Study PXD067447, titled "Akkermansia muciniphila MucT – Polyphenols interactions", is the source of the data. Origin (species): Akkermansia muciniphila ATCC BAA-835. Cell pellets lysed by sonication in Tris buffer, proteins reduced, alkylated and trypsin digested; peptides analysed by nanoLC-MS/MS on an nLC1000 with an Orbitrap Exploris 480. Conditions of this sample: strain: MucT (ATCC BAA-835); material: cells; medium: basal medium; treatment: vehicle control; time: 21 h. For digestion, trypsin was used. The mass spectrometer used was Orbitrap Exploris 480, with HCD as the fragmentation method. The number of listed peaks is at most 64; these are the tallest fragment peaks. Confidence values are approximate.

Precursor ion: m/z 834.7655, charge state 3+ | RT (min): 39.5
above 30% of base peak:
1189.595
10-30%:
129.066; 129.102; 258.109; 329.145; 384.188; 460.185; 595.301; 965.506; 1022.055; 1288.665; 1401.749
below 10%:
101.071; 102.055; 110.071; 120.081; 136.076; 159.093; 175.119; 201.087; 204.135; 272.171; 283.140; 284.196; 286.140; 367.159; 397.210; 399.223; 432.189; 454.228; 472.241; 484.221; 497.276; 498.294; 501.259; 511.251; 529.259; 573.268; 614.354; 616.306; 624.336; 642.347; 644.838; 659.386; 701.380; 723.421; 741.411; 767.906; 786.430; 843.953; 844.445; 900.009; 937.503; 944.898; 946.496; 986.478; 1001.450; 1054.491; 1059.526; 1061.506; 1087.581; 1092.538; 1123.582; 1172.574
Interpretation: GAEAMIGSVDGILVPGGFGDRGIEGK - probable
PTMs: none
Intensity explained: 67%
Cleavages seen: 13 of 25
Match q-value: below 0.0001
Protein match: CTP synthase (pyrG, B2ULX0)
Position in protein: 338-363
Taxon: Akkermansia muciniphila
Observed mass: 2501.275 Da
Residues whose order the peaks leave open: G1-A2, G7-V9, G11-I12, G16-D20, R21-E24, G25-K26
Assignments: [(101.071, "a2"), (102.055, "immonium E"), (120.081, "immonium F"), (129.066, "b2"), (129.102, "y1-H2O"), (201.087, "AE internal"), (204.135, "y2"), (258.109, "b3"), (284.196, "GIL internal"), (286.140, "DGI internal"), (329.145, "b4"), (399.223, "DGIL internal"), (432.189, "a5"), (460.185, "b5"), (573.268, "b6"), (595.301, "y12^2"), (644.838, "y13^2"), (659.386, "y6"), (701.380, "y14^2"), (786.430, "y16^2"), (843.953, "y17^2"), (965.506, "y20^2"), (1022.055, "y21^2"), (1092.538, "y11"), (1172.574, "y12-NH3"), (1189.595, "y12"), (1288.665, "y13"), (1401.749, "y14")]